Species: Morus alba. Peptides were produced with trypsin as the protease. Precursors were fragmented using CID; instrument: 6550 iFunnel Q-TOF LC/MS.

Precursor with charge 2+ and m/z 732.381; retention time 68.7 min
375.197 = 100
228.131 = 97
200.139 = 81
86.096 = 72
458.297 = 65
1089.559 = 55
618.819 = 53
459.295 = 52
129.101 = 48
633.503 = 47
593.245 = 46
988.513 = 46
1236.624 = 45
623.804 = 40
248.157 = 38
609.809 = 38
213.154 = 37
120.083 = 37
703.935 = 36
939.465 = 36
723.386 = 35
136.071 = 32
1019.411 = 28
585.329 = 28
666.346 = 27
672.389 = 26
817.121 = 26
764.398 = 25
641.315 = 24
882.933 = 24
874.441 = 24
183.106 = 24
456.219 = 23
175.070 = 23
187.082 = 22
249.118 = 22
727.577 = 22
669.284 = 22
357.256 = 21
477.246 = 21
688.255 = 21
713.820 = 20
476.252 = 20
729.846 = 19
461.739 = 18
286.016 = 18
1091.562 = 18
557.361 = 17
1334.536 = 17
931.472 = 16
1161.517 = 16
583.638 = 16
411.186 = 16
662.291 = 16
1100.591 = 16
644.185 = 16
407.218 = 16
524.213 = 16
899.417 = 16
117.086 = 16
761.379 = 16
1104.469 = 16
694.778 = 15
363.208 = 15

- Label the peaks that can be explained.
  248.16	y2 +TK
458.30	y4 +PL
557.36	y5 +V
672.39	y6 +D
988.51	y9 +GC[Carbamidomethyl]V
1089.56	y10 +T
1236.62	y11 +F
618.82	y11++
228.13	b2 +NL
375.20	b3 +F
476.25	b4 +T
129.10	y1-H2O
609.81	y11-H2O++
666.35	y12-H2O++
200.14	a2
723.39	parent-H2O++
86.10	immonium L/I
120.08	immonium F

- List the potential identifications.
  NLFTGC[Carbamidomethyl]VDVPLTK
Certainty: 99%
Could also be: none found

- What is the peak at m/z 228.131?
  At m/z 228.131 the ion is b2, which denotes the first 2 residues (NL), charge 1+.

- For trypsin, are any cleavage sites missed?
  None present.